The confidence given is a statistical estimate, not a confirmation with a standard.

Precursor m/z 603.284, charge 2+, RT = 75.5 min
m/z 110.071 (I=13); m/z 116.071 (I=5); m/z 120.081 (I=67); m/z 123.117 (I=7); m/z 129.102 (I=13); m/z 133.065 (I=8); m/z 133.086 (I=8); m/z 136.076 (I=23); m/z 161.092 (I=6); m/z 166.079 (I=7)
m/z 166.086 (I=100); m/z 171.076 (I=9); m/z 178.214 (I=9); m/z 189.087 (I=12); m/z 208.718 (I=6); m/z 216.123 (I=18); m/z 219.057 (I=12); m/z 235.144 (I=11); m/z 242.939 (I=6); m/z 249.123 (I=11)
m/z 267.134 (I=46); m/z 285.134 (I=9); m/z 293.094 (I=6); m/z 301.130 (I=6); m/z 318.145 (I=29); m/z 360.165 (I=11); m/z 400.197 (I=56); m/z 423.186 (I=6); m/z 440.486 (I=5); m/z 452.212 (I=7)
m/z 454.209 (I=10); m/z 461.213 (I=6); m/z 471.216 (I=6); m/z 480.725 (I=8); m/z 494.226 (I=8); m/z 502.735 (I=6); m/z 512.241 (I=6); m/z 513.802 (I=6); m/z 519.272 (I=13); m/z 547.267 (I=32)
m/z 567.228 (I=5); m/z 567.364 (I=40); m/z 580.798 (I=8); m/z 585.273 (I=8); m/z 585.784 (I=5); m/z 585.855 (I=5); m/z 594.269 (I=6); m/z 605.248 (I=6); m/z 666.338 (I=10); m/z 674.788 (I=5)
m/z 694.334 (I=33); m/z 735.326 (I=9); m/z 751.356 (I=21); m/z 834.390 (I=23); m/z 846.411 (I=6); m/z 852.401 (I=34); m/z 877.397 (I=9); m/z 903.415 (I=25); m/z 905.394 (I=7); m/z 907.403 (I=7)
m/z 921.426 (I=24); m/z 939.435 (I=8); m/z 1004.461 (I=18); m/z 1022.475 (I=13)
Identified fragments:
imm. H	110.071
imm. F	120.081
imm. Y	136.076
internal-TS-CO	161.092
y1	166.086
internal-TS-H2O	171.076
internal-TS	189.087
a2	235.144
y2-H2O	249.123
y2	267.134
internal-HF	285.134
internal-YH	301.130
b3	400.197
b8-H2O^2	461.213
y5-H2O	494.226
a4	519.272
b4	547.267
a5	666.338
b5	694.334
b6	751.356
b7-H2O	834.390
b7	852.401
b8-H2O	921.426
b8	939.435
b9-H2O	1022.475
First choice: VYHFFGTSTF (99%)
PTMs: none
Molecular formula: C60H76N12O15
Theoretical neutral mass: 1204.5553 Da
Bonds covered: 7 of 9
Protein's organism: Homo sapiens
Neutral mass: 1204.553 Da
Order not shown by the fragments: V1-H3

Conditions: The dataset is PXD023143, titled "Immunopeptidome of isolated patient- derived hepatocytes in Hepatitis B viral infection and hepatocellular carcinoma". Species sampled: Homo sapiens. Recorded for this sample: extract: HLA-I bound peptides (immunoprecipitation). The analysis was done without digesting the sample with a protease. Mass spectrometer: Orbitrap Fusion Lumos. Fragmentation method: HCD.